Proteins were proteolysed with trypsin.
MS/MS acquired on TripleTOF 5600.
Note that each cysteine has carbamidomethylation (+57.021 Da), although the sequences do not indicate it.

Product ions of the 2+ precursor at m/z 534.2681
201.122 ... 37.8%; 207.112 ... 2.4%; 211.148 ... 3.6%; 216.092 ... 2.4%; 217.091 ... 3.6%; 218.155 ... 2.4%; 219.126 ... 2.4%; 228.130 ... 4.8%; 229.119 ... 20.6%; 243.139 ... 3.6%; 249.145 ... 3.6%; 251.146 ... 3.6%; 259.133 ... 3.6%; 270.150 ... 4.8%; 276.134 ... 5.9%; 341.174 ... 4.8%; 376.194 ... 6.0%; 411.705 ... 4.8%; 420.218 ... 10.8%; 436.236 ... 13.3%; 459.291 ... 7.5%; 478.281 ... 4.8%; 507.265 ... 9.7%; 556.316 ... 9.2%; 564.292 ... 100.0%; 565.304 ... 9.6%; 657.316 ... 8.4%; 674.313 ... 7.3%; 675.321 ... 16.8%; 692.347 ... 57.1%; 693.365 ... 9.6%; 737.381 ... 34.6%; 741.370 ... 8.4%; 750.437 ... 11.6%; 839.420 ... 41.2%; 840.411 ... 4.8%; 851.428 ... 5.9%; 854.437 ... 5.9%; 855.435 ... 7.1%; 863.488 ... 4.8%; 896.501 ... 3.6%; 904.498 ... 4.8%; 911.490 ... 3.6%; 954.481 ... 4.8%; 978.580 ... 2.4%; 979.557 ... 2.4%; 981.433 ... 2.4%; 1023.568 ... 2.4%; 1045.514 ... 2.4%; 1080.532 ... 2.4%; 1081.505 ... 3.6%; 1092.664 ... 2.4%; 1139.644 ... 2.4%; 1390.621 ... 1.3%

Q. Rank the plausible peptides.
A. DLFQGAFNR
Reliability: 0.99
Close rivals: none close

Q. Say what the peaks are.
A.
201.12 a2+
229.12 b2+
276.13 int. FQ
376.19 b3+
411.71 y7-NH3++
420.22 y7++
436.24 y3+
507.27 y4+
564.29 y5+
675.32 y6-NH3+
692.35 y6+
839.42 y7+